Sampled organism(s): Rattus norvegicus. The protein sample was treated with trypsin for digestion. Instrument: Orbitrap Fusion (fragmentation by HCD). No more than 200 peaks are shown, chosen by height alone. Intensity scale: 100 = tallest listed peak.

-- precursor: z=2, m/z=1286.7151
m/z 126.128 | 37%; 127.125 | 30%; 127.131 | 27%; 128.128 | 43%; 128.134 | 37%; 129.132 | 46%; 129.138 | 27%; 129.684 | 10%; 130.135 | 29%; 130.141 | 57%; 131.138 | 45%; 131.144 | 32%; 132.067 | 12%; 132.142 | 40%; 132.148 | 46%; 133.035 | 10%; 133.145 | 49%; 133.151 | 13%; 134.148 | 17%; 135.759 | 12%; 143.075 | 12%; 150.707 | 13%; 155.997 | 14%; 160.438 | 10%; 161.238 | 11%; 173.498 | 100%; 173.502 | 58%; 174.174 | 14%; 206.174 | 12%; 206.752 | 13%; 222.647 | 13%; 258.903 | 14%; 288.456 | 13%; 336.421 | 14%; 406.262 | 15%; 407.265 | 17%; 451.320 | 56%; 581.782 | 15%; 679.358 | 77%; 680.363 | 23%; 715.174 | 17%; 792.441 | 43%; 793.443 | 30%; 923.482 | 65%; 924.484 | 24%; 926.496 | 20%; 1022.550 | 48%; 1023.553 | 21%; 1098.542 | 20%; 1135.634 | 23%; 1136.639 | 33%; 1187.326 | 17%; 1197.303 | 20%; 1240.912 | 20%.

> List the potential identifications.
(tmtpro)-TASDLMVLLLLGDESMQK(tmtpro)
Confidence in the match: secure

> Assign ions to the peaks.
126.128 tag reporter
127.125 tag reporter
127.131 tag reporter
128.128 tag reporter
128.134 tag reporter
129.132 tag reporter
129.138 tag reporter
130.135 tag reporter
130.141 tag reporter
131.138 tag reporter
131.144 tag reporter
132.142 tag reporter
132.148 tag reporter
133.145 tag reporter
133.151 tag reporter
134.148 tag reporter
406.262 b1
451.320 y1
679.358 b4
680.363 b4 iso1
792.441 b5
793.443 b5 iso1
923.482 b6
924.484 b6 iso1
926.496 y5
1022.550 b7
1023.553 b7 iso1
1098.542 y7
1135.634 b8

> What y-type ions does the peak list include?
y1, y5 and y7.